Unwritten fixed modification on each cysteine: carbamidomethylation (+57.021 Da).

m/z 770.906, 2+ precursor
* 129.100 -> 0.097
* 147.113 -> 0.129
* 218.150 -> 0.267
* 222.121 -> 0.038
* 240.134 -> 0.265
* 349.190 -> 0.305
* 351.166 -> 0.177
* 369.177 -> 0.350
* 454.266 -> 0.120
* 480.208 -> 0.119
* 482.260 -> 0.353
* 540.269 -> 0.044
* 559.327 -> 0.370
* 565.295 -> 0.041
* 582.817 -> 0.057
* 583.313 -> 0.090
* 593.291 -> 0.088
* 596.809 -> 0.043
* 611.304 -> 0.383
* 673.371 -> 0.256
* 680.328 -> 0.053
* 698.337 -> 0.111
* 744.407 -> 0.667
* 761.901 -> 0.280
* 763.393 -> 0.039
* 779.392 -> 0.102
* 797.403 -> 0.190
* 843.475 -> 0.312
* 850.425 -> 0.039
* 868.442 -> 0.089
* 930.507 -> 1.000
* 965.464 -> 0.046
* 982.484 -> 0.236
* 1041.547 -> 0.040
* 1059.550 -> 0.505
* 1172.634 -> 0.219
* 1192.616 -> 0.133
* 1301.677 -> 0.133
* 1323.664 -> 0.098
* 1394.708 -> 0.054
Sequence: [Gln->pyro-Glu]-QKELESVANPIMAK - confident, 99%
Modifications: cyclisation to pyroglutamate on the N-terminus
Calculated mass: 1539.7967 Da
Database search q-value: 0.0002
Species: Schizosaccharomyces pombe
Peak assignments: 147.113 y1 | 218.150 y2 | 349.190 y3 | 559.327 y5 | 673.371 y6 | 744.407 y7 | 843.475 y8 | 930.507 y9 | 1059.550 y10 | 1172.634 y11 | 1301.677 y12 | 240.134 b2 | 369.177 b3 | 482.260 b4 | 611.304 b5 | 698.337 b6 | 797.403 b7 | 868.442 b8 | 982.484 b9 | 540.269 b10(2+) | 1192.616 b11 | 596.809 b11(2+) | 1323.664 b12 | 1394.708 b13 | 1041.547 y10-H2O | 222.121 b2-H2O | 351.166 b3-H2O | 593.291 b5-H2O | 680.328 b6-H2O | 779.392 b7-H2O | 850.425 b8-H2O | 965.464 b9-NH3 | 454.266 a4 | 761.901 parent-H2O(2+)

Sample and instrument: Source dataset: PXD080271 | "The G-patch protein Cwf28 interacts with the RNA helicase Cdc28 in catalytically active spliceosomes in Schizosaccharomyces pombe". Source organism: Schizosaccharomyces pombe. Tandem affinity purification of Cwf28-TAP complexes; DTT reduction, iodoacetamide alkylation, overnight trypsin digestion, C18 microtip cleanup; nanoLC C18 60-min gradient on Orbitrap Elite, DDA Top15 HCD; technical duplicates; MaxQuant iBAQ. Sample details: strain: h- cwf28-TAP::KanMX4; genotype: Cwf28 C-terminally TAP-tagged; material: tandem affinity purification eluate from cells; treatment: bait: Cwf28-TAP; medium: YE + 5S, 32 °C; extract: tandem affinity purification, tryptic digest. Peptides were produced with trypsin as the protease. Setup: LTQ Orbitrap Elite, HCD.